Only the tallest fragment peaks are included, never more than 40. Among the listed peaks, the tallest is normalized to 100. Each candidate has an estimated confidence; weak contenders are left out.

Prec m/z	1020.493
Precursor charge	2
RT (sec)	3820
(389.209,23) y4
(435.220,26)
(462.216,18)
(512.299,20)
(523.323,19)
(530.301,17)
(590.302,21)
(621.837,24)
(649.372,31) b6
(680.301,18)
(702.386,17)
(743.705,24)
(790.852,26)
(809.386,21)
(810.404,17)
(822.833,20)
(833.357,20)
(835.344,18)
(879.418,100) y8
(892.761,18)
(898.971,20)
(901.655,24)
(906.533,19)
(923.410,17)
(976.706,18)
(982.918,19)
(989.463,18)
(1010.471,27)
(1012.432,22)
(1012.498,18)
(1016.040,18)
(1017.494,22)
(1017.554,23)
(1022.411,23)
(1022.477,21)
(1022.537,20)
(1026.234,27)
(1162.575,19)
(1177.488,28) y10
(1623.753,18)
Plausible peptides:
1. ITHSPLTIC[Trioxidation]FPEYTGANK	0.40
2. something else	0.60
Neutral mass: 2038.971 Da

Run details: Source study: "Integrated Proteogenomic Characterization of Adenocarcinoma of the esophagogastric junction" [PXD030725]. In terms of species, the sample is from Homo sapiens. Sample conditions: material: esophagogastric junction tissue. Protease: trypsin. These spectra were measured on autoflex.